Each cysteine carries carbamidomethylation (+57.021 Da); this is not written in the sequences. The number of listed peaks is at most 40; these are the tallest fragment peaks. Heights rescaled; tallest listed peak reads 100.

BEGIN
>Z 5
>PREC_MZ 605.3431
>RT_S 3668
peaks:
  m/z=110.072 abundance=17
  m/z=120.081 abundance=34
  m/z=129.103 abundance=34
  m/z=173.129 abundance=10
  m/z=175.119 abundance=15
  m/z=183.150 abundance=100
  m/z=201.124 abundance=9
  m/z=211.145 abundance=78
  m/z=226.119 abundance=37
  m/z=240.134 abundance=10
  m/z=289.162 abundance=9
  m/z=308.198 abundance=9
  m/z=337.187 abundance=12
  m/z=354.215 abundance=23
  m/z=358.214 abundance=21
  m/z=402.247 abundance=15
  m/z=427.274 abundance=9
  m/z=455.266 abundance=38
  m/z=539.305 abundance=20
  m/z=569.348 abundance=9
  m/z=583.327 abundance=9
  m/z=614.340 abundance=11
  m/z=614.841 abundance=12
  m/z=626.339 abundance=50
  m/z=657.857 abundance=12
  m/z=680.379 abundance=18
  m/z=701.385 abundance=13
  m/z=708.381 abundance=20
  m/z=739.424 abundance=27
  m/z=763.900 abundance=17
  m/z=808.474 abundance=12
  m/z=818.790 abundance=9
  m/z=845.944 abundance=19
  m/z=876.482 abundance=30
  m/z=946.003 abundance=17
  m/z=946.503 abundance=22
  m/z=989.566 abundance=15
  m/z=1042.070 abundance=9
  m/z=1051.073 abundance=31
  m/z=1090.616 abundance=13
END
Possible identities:
1. IPPLFPQKPLSLFQTSHTLHLSHLNR at M+1, high, 90%
Mods: none | Elemental formula: C141H221N39O35 | Monoisotopic mass: 3020.6712 Da | Bond coverage: 18 of 25 | Protein match: Cell cycle and apoptosis regulator protein 2 (CCAR2, Q8N163) | Residues: 155-180 | Protein's organism: Homo sapiens | Precursor neutral mass: 3021.679 Da (M+1 peak)
Matched peaks:
175.119,y1
289.162,y2
402.247,y3
539.305,y4
626.339,y5
739.424,y6
876.482,y7
989.566,y8
1090.616,y9
614.340,y10^2
657.857,y11^2
708.381,y12^2
845.944,y14^2
946.003,y16^2
1051.073,y18^2
818.790,y21^3
211.145,b2
308.198,b3
763.900,y13-NH3^2
1042.070,y18-H2O^2
183.150,a2
173.129,internal-LS-CO
201.124,internal-LS
226.119,internal-PQ
354.215,internal-PQK
358.214,internal-PLF
455.266,internal-PPLF
583.327,internal-PLFPQ
680.379,internal-PPLFPQ
110.072,imm. H
120.081,imm. F
614.841,y10^2 M+1
946.503,y16^2 M+1

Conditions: The specimen is from Homo sapiens. The sample was digested using trypsin. Fragmentation: HCD.